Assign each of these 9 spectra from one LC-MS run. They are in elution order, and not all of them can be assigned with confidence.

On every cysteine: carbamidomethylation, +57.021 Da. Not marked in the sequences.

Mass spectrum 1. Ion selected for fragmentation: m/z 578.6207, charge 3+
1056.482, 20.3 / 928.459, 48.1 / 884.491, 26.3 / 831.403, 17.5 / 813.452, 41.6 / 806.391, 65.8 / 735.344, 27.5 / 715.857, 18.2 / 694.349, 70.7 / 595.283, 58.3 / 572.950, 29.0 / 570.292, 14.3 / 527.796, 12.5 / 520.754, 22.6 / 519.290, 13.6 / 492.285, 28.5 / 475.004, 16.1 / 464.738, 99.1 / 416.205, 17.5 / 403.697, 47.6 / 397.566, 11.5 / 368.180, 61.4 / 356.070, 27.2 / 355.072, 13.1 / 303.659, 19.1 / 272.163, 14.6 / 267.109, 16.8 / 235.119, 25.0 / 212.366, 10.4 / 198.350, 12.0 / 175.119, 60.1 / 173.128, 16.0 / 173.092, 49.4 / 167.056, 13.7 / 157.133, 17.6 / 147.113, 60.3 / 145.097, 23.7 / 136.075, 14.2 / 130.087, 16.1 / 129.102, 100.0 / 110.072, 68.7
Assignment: RHSPQEAPHVQYER 0.99
Monoisotopic mass: 1732.8394 Da
Precursor error: +0.5 ppm
Bonds covered: 8 of 13
Protein match: Ciliary neurotrophic factor receptor subunit alpha (CNTFR, P26992)
Fragment annotation: 464.74 is y7^2 | 694.35 is y5 | 110.07 is imm. H | 806.39 is b7 | 368.18 is b6^2 | 175.12 is y1 | 595.28 is y4 | 928.46 is y7 | 403.70 is b7^2 | 572.95 is parent-NH3^3 | 735.34 is b6 | 235.12 is int(PH) | 520.75 is b9^2 | 303.66 is b5^2 | 715.86 is b12^2 | 831.40 is y6 | 416.21 is y6^2 | 570.29 is b10^2 | 136.08 is imm. Y

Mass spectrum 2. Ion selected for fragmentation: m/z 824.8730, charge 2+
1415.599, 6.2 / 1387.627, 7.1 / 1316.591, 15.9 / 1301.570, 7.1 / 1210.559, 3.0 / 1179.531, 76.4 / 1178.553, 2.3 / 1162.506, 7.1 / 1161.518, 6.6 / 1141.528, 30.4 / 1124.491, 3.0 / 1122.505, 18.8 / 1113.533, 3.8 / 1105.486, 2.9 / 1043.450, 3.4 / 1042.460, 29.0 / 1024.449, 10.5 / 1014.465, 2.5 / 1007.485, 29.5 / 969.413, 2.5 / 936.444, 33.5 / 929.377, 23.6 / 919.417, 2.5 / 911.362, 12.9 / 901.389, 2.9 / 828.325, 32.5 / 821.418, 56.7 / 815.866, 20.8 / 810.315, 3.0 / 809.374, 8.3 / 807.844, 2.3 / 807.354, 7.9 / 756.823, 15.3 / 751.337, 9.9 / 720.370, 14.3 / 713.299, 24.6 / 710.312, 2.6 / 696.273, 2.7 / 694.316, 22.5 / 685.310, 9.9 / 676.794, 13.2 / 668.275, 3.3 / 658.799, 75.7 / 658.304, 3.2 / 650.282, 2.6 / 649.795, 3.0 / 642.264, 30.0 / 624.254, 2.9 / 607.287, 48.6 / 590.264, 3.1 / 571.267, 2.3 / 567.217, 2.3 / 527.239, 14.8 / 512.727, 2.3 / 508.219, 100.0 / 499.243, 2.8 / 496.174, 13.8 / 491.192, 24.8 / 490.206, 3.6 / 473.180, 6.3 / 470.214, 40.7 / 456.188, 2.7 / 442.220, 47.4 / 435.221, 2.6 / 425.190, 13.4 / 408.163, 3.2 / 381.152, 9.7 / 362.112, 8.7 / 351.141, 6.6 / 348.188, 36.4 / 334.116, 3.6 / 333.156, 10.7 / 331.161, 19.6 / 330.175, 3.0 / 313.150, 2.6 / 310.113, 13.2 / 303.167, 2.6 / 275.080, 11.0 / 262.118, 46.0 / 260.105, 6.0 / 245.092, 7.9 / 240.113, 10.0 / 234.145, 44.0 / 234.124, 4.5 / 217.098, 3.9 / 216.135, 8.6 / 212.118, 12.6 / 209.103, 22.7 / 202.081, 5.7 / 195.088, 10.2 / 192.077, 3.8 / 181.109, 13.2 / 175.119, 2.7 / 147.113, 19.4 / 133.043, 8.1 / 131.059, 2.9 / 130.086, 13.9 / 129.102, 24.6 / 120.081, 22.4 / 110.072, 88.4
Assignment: FNAHGDAN(+0.98)TIVCNSK 0.99
Monoisotopic mass: 1647.7311 Da
Precursor error: +0.2 ppm
Bonds covered: 14 of 14
Protein match: Galectin-1 (LGALS1, P09382)
Fragment annotation: 508.22 is y4 | 110.07 is imm. H | 1179.53 is y11 | 658.80 is y12^2 | 821.42 is y7 | 607.29 is y5 | 442.22 is a4 | 262.12 is b2 | 234.15 is y2 | 470.21 is b4 | 348.19 is y3 | 936.44 is y8 | 828.33 is b8 | 1141.53 is b11 | 642.26 is b6 | 1007.49 is y9 | 1042.46 is b10 | 491.19 is y4-NH3 | 713.30 is b7 | 129.10 is y1-H2O | 929.38 is b9 | 209.10 is int(AH) | 694.32 is y13^2 | 120.08 is imm. F | 815.87 is parent-H2O^2 | 331.16 is y3-NH3 | 147.11 is y1 | 1122.51 is y10 | 1316.59 is y12 | 527.24 is b5 | 720.37 is y6 | 130.09 is y1-NH3 | 310.11 is int(HGD) | 181.11 is int(AH-CO) | 911.36 is b9-H2O | 275.08 is int(CN) | 333.16 is b3 | 1024.45 is b10-H2O | 195.09 is int(HG) | 751.34 is y14^2 | 685.31 is y13-H2O^2 | 381.15 is int(AHGD) | 362.11 is int(CNS) | 216.14 is y2-H2O | 133.04 is imm. C(cam) | 245.09 is b2-NH3 | 1387.63 is y13 | 1162.51 is y11-NH3 | 1161.52 is y11-H2O | 1415.60 is b13 | 260.11 is int(VC) | 202.08 is int(NS) | 234.12 is a2 | 1113.53 is a11 | 490.21 is y4-H2O | 590.26 is y11^2 | 810.32 is b8-H2O | 1124.49 is b11-NH3 | 649.80 is y12-H2O^2 | 330.18 is y3-H2O | 1105.49 is y10-NH3 | 624.25 is b6-H2O | 499.24 is a5 | 696.27 is b7-NH3 | 456.19 is b9-H2O^2 | 650.28 is y12-NH3^2 | 919.42 is y8-NH3 | 1014.47 is a10 | 512.73 is b10-H2O^2 | 571.27 is b11^2

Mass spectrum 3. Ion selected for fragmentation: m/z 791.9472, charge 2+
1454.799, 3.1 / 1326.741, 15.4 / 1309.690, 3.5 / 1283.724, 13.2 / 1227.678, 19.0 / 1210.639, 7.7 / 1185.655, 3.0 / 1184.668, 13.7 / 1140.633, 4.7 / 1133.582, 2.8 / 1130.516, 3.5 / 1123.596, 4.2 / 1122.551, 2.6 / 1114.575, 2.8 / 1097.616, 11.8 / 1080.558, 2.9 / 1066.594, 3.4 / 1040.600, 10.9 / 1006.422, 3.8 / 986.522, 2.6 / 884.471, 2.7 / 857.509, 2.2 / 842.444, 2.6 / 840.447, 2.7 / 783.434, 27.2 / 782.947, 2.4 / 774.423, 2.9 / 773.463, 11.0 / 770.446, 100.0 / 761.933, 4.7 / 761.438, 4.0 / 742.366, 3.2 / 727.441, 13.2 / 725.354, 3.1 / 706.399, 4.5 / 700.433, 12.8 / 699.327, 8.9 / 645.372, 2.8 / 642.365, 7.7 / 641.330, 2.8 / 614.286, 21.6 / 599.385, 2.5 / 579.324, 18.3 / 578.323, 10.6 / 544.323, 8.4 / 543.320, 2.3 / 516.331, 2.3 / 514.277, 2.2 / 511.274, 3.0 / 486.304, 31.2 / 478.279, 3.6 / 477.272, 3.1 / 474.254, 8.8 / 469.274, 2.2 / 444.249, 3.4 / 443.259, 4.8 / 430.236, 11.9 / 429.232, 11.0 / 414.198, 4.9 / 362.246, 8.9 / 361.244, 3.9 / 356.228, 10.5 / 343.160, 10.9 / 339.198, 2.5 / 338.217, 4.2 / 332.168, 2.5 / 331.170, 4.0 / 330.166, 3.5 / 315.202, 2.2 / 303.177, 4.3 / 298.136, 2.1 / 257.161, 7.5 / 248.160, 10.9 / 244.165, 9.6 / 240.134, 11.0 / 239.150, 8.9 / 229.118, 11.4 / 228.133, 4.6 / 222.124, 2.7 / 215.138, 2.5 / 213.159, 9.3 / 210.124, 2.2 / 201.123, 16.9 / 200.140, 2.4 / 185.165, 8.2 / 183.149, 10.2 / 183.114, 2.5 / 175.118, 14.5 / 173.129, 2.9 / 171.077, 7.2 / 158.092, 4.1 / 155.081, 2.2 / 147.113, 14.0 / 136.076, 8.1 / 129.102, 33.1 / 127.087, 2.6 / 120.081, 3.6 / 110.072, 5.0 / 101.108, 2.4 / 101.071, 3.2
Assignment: KQVSGPER(+0.98)TIPITR 0.90
Monoisotopic mass: 1581.8839 Da
Precursor error: -2.5 ppm
Bonds covered: 9 of 13
Protein match: Alpha-crystallin B chain (CRYAB, P02511)
Fragment annotation: 486.30 is y4 | 783.43 is parent-NH3^2 | 1227.68 is y11 | 579.32 is b6-H2O | 1326.74 is y12 | 175.12 is y1 | 700.43 is y6 | 1097.62 is b10 | 240.13 is b2-NH3 | 356.23 is b3 | 239.15 is b2-H2O | 1210.64 is y11-NH3 | 257.16 is b2 | 443.26 is b4 | 1140.63 is y10 | 1123.60 is y10-NH3 | 338.22 is b3-H2O | 158.09 is y1-NH3 | 1309.69 is y12-NH3 | 1066.59 is y9-NH3 | 101.07 is imm. Q | 1454.80 is y13 | 1080.56 is b10-NH3 | 645.37 is b12-H2O^2 | 599.39 is y5 | 339.20 is b3-NH3 | 101.11 is a1 | 782.95 is parent-H2O^2 | 857.51 is y7 | 469.27 is y4-NH3

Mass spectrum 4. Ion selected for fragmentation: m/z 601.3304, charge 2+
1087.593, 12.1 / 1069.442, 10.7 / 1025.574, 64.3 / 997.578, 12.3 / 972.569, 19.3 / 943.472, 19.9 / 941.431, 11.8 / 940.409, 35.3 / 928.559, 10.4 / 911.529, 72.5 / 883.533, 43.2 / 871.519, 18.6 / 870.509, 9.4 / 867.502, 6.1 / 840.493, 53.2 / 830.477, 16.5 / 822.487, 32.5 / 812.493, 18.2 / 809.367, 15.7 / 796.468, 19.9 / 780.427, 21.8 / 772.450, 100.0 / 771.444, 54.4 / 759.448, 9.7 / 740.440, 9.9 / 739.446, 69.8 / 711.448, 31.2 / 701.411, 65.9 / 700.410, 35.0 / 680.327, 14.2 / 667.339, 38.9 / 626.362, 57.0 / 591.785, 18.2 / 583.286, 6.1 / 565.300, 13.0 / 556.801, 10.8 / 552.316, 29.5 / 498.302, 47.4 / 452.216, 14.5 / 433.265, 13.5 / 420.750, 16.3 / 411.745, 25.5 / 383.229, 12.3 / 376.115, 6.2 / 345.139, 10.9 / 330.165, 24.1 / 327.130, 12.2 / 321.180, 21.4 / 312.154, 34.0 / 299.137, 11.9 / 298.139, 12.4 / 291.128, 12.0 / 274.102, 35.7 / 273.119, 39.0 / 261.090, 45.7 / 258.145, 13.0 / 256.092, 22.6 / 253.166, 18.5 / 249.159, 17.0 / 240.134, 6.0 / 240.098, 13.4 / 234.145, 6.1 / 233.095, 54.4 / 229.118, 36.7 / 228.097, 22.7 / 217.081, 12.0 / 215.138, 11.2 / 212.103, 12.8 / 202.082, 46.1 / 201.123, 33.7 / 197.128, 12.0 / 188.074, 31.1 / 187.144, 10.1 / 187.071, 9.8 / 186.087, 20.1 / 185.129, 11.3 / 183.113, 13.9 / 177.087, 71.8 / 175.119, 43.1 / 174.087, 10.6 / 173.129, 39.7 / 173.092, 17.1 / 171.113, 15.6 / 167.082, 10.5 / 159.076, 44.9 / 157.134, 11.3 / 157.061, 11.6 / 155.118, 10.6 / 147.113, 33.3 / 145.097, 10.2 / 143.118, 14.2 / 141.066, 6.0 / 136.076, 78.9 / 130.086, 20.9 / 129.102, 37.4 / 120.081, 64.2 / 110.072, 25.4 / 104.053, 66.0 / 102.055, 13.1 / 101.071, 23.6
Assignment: LRLDQLTANSA 0.99
Monoisotopic mass: 1200.6463 Da
Precursor error: -0.0 ppm
Bonds covered: 7 of 10
Protein match: Glial fibrillary acidic protein (GFAP, P14136)
Fragment annotation: 911.53 is b8 | 177.09 is y2 | 739.45 is b6 | 1025.57 is b9 | 626.36 is b5 | 840.49 is b7 | 498.30 is b4 | 159.08 is y2-H2O | 883.53 is a8 | 273.12 is y3-H2O | 274.10 is y3-NH3 | 822.49 is b7-H2O | 711.45 is a6 | 411.75 is b7-H2O^2 | 101.07 is imm. Q | 253.17 is b2-NH3 | 812.49 is a7 | 420.75 is b7^2 | 997.58 is a9 | 291.13 is y3 | 345.14 is y4-NH3 | 556.80 is b10^2

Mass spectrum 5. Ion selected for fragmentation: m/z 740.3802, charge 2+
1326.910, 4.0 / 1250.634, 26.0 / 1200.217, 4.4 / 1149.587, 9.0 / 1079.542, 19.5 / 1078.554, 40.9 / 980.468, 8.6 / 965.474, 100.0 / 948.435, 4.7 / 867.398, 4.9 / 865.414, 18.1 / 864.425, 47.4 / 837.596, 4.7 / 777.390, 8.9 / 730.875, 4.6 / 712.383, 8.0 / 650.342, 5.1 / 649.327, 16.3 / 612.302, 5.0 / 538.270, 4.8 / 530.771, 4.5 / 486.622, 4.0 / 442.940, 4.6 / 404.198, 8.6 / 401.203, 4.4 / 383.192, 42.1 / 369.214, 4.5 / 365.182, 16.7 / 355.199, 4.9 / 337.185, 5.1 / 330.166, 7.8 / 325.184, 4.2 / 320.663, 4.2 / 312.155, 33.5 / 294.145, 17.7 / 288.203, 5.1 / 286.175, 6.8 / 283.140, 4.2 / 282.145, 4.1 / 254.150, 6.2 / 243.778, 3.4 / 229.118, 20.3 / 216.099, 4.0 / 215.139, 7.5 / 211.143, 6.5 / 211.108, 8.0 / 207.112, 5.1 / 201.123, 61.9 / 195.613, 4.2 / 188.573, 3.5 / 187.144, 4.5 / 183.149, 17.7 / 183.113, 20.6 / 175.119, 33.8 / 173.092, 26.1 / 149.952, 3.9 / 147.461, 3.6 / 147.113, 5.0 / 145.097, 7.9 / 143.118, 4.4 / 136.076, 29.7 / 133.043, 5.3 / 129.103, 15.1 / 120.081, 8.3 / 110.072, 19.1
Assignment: EVTALTSQTEMLR with an M+1 precursor 0.99
Monoisotopic mass: 1477.7446 Da
Bonds covered: 9 of 12
Protein match: CAP-Gly domain-containing linker protein 2 (CLIP2, Q9UDT6)
Fragment annotation: 965.47 is y8 | 201.12 is a2 | 864.43 is y7 | 383.19 is b4-H2O | 1078.55 is y9 | 175.12 is y1 | 312.16 is b3-H2O | 173.09 is int(TA) | 1250.63 is y11 | 229.12 is b2 | 649.33 is y5 | 1149.59 is y10 | 777.39 is y6 | 211.11 is b2-H2O | 145.10 is int(TA-CO) | 330.17 is b3 | 215.14 is int(LT) | 286.18 is int(TAL) | 288.20 is y2 | 730.88 is parent-H2O^2 | 530.77 is y9-H2O^2 | 187.14 is int(LT-CO) | 401.20 is b4 | 216.10 is int(SQ)

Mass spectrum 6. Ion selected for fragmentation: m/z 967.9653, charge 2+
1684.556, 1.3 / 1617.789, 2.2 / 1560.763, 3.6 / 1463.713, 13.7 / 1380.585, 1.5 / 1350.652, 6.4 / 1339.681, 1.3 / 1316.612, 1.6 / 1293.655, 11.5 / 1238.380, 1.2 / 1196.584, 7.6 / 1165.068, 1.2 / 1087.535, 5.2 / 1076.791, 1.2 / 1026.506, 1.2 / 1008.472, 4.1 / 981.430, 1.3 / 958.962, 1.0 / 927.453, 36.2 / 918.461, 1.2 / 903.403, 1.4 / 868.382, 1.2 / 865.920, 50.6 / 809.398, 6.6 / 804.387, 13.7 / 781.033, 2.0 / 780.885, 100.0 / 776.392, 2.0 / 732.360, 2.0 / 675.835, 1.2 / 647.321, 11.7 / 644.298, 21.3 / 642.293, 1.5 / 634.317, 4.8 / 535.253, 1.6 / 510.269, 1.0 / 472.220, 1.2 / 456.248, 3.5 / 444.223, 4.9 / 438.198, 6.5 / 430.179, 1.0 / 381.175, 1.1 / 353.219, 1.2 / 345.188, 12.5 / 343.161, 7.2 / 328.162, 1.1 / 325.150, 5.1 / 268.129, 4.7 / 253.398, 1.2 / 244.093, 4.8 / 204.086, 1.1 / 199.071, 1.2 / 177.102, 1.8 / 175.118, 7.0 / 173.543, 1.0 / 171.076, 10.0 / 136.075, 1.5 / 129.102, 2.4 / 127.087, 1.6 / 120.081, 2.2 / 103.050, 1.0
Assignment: GFP(+15.99)GPP(+15.99)GPP(+15.99)GVP(+15.99)GLP(+15.99)GEP(+15.99)GR 0.75
Fragment annotation: 780.89 is y16^2 | 865.92 is y18^2 | 927.45 is y9 | 644.30 is y6 | 1463.71 is y15 | 345.19 is y3 | 647.32 is y13^2 | 1293.66 is y13 | 171.08 is int(P(+15.99)G) | 1196.58 is y12 | 175.12 is y1 | 809.40 is y17^2 | 438.20 is int(P(+15.99)GPP(+15.99)G) | 1350.65 is y14 | 325.15 is int(GPP(+15.99)G) | 444.22 is a5 | 268.13 is int(P(+15.99)GP) | 1008.47 is b11 | 1560.76 is y16 | 120.08 is imm. F | 1617.79 is y17 | 732.36 is y15^2 | 177.10 is a2 | 535.25 is int(P(+15.99)GPP(+15.99)GP) | 642.29 is b7 | 472.22 is b5 | 675.84 is y14^2 | 1026.51 is y10 | 381.18 is int(P(+15.99)GPP(+15.99)) | 328.16 is y3-NH3 | 958.96 is parent-H2O^2

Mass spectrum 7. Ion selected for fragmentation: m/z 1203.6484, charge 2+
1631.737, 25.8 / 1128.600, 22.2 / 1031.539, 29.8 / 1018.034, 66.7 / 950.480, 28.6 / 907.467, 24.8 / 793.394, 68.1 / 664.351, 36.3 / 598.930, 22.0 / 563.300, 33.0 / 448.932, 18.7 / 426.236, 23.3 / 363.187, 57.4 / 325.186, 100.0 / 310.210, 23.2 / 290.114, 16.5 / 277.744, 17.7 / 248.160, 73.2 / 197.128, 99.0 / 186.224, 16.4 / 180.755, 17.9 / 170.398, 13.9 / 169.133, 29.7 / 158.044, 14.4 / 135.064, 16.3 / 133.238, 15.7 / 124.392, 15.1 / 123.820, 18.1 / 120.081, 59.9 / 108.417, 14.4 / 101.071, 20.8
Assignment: ITIPVQTFSN(+0.98)LQIRETSLDTK with an M+1 precursor 0.35 or ITIPVQ(+0.98)TFSNLQIRETSLDTK with an M+1 precursor 0.20 or ITIPVQTFSNLQ(+0.98)IRETSLDTK with an M+1 precursor 0.15 or ITIPVQTFSNLQIRETSLDTK with an M+2 precursor 0.05
Fragment annotation for the leading candidate: 325.19 is int(PVQ) | 197.13 is b2-H2O | 248.16 is y2 | 793.39 is y7 | 120.08 is imm. F | 363.19 is y3 | 664.35 is y6 | 563.30 is y5 | 426.24 is int(PVQT) | 310.21 is b3-H2O | 101.07 is imm. Q

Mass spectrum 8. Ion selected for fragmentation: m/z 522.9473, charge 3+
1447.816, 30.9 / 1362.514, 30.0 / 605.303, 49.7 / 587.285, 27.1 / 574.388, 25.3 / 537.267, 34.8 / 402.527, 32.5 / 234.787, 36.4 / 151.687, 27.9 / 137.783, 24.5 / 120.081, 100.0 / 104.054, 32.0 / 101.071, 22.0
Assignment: VTRASVLDFCKNR with an M+1 precursor 0.55
Fragment annotation: 120.08 is imm. F | 605.30 is y10^2

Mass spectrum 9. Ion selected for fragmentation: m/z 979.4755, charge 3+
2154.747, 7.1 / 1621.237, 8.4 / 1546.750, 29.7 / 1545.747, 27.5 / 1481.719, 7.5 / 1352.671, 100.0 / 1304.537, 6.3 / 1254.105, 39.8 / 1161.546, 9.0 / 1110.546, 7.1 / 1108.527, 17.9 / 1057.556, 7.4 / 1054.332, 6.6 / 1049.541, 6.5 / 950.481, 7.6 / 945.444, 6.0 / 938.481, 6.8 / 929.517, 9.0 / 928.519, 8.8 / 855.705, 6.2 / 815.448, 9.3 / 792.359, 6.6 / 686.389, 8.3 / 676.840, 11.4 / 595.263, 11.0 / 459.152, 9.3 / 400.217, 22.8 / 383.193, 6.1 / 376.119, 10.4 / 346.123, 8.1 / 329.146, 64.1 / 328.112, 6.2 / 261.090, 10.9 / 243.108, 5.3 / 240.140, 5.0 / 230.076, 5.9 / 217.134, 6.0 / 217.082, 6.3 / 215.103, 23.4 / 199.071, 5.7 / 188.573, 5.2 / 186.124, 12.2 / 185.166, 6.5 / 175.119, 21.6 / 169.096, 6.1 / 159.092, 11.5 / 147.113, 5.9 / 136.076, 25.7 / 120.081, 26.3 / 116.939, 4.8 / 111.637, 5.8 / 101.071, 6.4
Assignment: VDNVWTEESWN(+0.98)QFLQELETGQRPK with an M+2 precursor 0.50 or VDNVWTEESWNQFLQ(+0.98)ELETGQRPK with an M+2 precursor 0.15 or VDNVWTEESWNQ(+0.98)FLQELETGQRPK with an M+2 precursor 0.10 or VDNVWTEESWNQFLQELETGQRPK with an M+3 precursor 0.10
Protein match: Vinexin (SORBS3, O60504)
Fragment annotation for the leading candidate: 329.15 is b3 | 1254.11 is y20^2 | 120.08 is imm. F | 215.10 is b2 | 159.09 is imm. W | 815.45 is y7 | 929.52 is y8 13C | 928.52 is y8 | 686.39 is y6 | 346.12 is int(EES) | 1057.56 is y9 | 1110.55 is y18^2 | 101.07 is imm. Q | 328.11 is int(EES-H2O) | 147.11 is y1

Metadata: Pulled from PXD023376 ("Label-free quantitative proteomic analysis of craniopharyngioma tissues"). Sample source (organism): Homo sapiens. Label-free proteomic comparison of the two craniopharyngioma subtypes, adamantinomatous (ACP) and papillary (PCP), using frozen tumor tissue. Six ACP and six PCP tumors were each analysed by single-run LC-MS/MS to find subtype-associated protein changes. Proteolytic enzyme: trypsin. Recorded with HCD fragmentation (instrument: Q Exactive Plus).